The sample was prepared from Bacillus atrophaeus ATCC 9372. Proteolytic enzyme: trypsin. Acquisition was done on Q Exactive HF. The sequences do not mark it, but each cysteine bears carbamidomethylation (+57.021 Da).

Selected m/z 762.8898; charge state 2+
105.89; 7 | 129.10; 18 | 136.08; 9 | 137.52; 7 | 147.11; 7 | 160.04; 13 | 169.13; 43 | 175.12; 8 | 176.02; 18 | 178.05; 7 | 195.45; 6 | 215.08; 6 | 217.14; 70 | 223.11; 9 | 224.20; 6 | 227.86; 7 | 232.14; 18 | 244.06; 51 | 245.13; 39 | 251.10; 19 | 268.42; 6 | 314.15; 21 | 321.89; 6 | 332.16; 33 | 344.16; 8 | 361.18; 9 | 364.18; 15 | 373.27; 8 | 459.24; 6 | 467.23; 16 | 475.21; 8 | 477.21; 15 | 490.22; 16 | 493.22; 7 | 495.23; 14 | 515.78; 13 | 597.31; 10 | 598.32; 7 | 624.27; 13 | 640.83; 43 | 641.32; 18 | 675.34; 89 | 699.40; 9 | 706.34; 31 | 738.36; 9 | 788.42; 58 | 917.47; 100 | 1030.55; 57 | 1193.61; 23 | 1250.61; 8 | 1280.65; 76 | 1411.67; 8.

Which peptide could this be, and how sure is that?
IMSYIEIGKEEGR - 99%

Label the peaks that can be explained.
136.08 [immonium Y] | 175.12 [y1] | 217.14 [a2] | 223.11 [int(SY-CO)] | 232.14 [y2] | 245.13 [b2] | 251.10 [int(SY)] | 314.15 [b3-H2O] | 332.16 [b3] | 344.16 [y3-NH3] | 361.18 [y3] | 364.18 [int(SYI)] | 459.24 [y8++] | 467.23 [a4] | 477.21 [b4-H2O] | 490.22 [y4] | 495.23 [b4] | 515.78 [y9++] | 597.31 [y10++] | 640.83 [y11++] | 675.34 [y6] | 706.34 [y12++] | 788.42 [y7] | 917.47 [y8] | 1030.55 [y9] | 1193.61 [y10] | 1280.65 [y11] | 1411.67 [y12]

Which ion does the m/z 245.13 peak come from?
The annotation at m/z 245.13 is b2, which stands for the first 2 residues (IM), charge 1+.

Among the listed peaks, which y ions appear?
y1, y2, y3, y4, y6, y7, y8, y9, y10, y11 and y12.

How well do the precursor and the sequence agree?
Against the calculated m/z of 762.8900, the error is -0.2 ppm.

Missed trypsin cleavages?
1 missed, following K9.